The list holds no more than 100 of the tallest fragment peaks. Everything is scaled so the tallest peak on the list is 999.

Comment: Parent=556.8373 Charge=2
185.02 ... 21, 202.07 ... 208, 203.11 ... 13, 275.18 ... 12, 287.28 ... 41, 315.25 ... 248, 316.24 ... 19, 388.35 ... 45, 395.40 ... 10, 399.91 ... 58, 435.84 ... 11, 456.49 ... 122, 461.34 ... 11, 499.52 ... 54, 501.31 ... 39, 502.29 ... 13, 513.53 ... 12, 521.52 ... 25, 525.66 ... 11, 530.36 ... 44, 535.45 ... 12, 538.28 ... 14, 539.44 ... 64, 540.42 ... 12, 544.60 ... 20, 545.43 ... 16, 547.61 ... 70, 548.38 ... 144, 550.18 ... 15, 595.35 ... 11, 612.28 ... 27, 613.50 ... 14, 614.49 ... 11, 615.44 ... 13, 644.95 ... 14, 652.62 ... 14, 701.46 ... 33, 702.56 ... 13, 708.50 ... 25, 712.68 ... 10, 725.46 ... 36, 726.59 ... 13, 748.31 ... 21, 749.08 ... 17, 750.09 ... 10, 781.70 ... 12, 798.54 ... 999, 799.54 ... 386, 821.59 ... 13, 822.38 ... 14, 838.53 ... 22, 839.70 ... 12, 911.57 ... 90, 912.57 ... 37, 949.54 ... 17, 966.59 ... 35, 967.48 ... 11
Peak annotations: 388.35 y3, 501.31 y4, 701.46 y6, 798.54 y7, 399.91 y7^2, 911.57 y8, 456.49 y8^2, 202.07 b2, 315.25 b3, 612.28 b6, 725.46 b7, 838.53 b8, 966.59 b9, 185.02 b2-NH3, 708.50 b7-NH3, 287.28 a3, 502.29 y4 iso1, 702.56 y6 iso1, 726.59 b7 iso1, 799.54 y7 iso1, 839.70 b8 iso1, 912.57 y8 iso1, 967.48 b9 iso1
Proposed peptide: SNLPSLLLQK
ID confidence: 99%
Mods: none
Formula: C50H89N13O15
Intensity explained: 76%
Bonds covered: 7 of 9
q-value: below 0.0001

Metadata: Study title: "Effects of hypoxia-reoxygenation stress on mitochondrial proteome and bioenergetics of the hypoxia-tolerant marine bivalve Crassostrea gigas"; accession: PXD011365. The sample was sourced from Magallana gigas. Sample conditions: material: gill mitochondria; extract: phosphoprotein-enriched mitochondrial proteins. The enzyme used for digestion was trypsin. The fragment scans are low resolution (about ±0.5 m/z).